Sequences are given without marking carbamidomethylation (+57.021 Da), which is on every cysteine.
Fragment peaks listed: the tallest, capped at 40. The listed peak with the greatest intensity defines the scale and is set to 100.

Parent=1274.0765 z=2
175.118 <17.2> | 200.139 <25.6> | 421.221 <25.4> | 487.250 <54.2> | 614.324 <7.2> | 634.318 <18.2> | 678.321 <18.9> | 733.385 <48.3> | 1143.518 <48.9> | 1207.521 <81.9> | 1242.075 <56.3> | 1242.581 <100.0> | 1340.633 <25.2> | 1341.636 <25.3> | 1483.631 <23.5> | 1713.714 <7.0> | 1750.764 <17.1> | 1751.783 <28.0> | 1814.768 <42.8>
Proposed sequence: TAAKDFVTTEFEPMWDAADVM(ox)R
Est. probability: 90%
Formula: C112H167N27O37S2
Calculated monoisotopic mass: 2546.1458 Da
Explained intensity: 96%
Bond coverage: 9 of 21
Matched peaks:
175.118	y(1)
200.139	internal-AK
421.221	y(3)
487.250	b(5)
614.324	y(6)-CH4SO
634.318	b(6)
678.321	y(6)
733.385	b(7)
1143.518	y(19)-H2O 2+
1207.521	y(10)
1242.075	parent-CH4SO 2+
1242.581	parent-CH4SO 2+ isotope
1340.633	b(12)
1341.636	b(12) isotope
1483.631	y(12)
1713.714	y(14)
1750.764	y(15)-CH4SO
1814.768	y(15)

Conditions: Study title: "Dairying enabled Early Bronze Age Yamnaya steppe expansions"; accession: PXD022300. Ancient dental calculus from individuals of the western Eurasian steppe, from the Eneolithic to the Late Bronze Age, was analysed by shotgun palaeoproteomics. The aim was to detect dietary milk proteins and their animal source, and to test whether dairying began at the start of the Early Bronze Age. Each run is one individual's calculus extract. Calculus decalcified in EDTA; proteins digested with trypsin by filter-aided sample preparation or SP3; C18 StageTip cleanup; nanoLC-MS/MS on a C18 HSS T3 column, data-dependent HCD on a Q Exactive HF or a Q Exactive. Sample details: organism: Homo sapiens; material: dental calculus (ancient). Proteins were cut into peptides with trypsin. The instrument in this experiment was Q Exactive HF.